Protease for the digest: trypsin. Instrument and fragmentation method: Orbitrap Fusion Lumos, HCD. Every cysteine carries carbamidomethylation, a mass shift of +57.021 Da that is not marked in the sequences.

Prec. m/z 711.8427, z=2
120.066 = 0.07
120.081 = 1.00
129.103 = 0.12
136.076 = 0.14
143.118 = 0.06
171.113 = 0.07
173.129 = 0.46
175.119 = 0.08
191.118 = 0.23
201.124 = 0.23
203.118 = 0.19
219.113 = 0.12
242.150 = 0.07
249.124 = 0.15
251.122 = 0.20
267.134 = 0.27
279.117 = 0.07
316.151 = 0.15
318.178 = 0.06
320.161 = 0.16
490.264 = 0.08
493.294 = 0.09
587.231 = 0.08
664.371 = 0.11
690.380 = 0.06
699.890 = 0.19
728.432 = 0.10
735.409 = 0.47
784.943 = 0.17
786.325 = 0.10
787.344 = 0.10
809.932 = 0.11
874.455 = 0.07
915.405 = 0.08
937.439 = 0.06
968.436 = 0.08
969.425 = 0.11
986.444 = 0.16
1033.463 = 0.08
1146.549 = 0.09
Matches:
1) TVDLDNEQAVAFT [99%]
Calculated mass: 1421.6674 Da; Precursor error: +2.4 ppm; Cleavages seen: 7 of 12; Specificity: one end was not made by the enzyme; Residues whose order the peaks leave open: T1-V2, L4-E7, V10-A11
Peak annotations:
120.066 = 0.07 "y1"
120.081 = 1.00 "Imm-F"
129.103 = 0.12 "none"
136.076 = 0.14 "none"
143.118 = 0.06 "internal-AV-CO"
171.113 = 0.07 "internal-AV"
173.129 = 0.46 "a2"
175.119 = 0.08 "none"
191.118 = 0.23 "internal-AF-CO"
201.124 = 0.23 "b2"
203.118 = 0.19 "none"
219.113 = 0.12 "internal-AF"
242.150 = 0.07 "internal-AVA"
249.124 = 0.15 "y2-H2O"
251.122 = 0.20 "none"
267.134 = 0.27 "y2"
279.117 = 0.07 "none"
316.151 = 0.15 "b3"
318.178 = 0.06 "none"
320.161 = 0.16 "y3-H2O"
490.264 = 0.08 "y5-H2O"
493.294 = 0.09 "none"
587.231 = 0.08 "none"
664.371 = 0.11 "none"
690.380 = 0.06 "none"
699.890 = 0.19 "none"
728.432 = 0.10 "none"
735.409 = 0.47 "none"
784.943 = 0.17 "none"
786.325 = 0.10 "none"
787.344 = 0.10 "b7"
809.932 = 0.11 "none"
874.455 = 0.07 "none"
915.405 = 0.08 "b8"
937.439 = 0.06 "none"
968.436 = 0.08 "b9-H2O"
969.425 = 0.11 "b9-NH3"
986.444 = 0.16 "b9"
1033.463 = 0.08 "none"
1146.549 = 0.09 "none"